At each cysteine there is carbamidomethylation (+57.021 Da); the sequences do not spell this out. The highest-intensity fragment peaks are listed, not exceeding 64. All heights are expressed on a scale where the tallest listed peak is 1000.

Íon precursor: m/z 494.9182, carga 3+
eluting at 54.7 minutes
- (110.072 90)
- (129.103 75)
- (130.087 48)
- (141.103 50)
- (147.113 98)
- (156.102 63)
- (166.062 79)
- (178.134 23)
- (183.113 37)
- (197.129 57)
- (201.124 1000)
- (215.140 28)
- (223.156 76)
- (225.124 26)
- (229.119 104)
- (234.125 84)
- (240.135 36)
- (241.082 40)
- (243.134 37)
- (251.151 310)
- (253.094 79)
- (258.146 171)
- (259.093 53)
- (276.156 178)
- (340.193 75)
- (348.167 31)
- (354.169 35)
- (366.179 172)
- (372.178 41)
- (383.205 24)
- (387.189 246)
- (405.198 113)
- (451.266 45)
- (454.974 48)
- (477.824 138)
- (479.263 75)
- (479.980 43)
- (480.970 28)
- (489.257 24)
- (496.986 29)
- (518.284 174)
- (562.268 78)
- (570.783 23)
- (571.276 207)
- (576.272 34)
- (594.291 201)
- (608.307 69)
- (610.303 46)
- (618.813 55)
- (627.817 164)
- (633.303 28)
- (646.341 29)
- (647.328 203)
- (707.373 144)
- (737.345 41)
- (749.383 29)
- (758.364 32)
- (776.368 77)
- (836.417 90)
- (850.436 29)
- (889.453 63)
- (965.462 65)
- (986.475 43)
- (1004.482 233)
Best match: DILHDLEEIQ[+0.9840]EK, 99%
Elemental formula: C64H103N15O25 | Explained intensity: 81% | Bond coverage: 10 of 11 | Protein match: E3 ubiquitin-protein ligase RNF135 (RNF135, Q8IUD6) | Protein positions: 199-210 | Protein's organism: Homo sapiens | Precursor neutral mass: 1481.733 Da
Annotation: 147.113: y1 +K, 276.156: y2 +E, 405.198: y3 +Q[+0.9840], 518.284: y4 +I, 647.328: y5 +E, 776.368: y6 +E, 889.453: y7 +L, 1004.482: y8 +D, 571.276: y9^2+ +H, 627.817: y10^2+ +L, 229.119: b2 +DI, 479.263: b4 +LH, 240.135: b4^2+, 594.291: b5 +D, 707.373: b6 +L, 836.417: b7 +E, 965.462: b8 +E, 129.103: y1-18, 130.087: y1-17, 258.146: y2-18, 387.189: y3-18, 758.364: y6-18, 986.475: y8-18, 562.268: y9-18^2+, 618.813: y10-18^2+, 201.124: a2, 451.266: a4, 215.140: internal LE-28, 223.156: internal LH-28, 225.124: internal LE-18, 241.082: internal EE-18, 243.134: internal LE, 251.151: internal LH, 253.094: internal HD, 259.093: internal EE, 354.169: internal LEE-18, 366.179: internal LHD, 372.178: internal LEE, 110.072: immonium H

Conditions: Species: Homo sapiens. Enzyme: trypsin. Precursor fragmentation: HCD.